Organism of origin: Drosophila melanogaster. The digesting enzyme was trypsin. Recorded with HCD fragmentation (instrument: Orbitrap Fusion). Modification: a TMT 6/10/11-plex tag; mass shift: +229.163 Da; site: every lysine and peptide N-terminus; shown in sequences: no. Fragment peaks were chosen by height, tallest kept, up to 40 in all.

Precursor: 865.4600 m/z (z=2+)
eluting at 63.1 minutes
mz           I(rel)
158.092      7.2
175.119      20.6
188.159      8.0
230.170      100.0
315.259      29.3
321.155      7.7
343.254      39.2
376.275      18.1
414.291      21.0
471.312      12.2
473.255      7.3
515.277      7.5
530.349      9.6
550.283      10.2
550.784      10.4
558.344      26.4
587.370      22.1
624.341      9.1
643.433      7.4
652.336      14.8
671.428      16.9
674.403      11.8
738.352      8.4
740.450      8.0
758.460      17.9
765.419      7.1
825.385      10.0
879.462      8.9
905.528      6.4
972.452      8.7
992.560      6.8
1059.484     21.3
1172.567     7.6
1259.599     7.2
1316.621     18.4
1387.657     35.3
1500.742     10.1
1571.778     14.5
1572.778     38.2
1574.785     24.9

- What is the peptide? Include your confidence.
  LAGSISFSGSGAQYR (0.99)

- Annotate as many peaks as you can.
  158.092  y1-NH3
175.119  y1
230.170  intact tag
315.259  a1
321.155  y2-NH3
343.254  b1
414.291  b2
471.312  b3
530.349  a4
558.344  b4
643.433  a5
671.428  b5
738.352  y7
740.450  b6-H2O
758.460  b6
825.385  y8
905.528  b7
972.452  y9
992.560  b8
1059.484  y10
1172.567  y11
1259.599  y12
1316.621  y13
1387.657  y14

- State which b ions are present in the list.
  b1, b2, b3, b4, b5, b6, b7 and b8.

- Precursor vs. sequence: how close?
  Error in ppm: +3.3 (calculated m/z 865.4572).

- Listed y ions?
  y1, y7, y8, y9, y10, y11, y12, y13 and y14.

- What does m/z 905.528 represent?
  The peak at m/z 905.528 is b7: the first 7 residues (LAGSISF), charge 1+.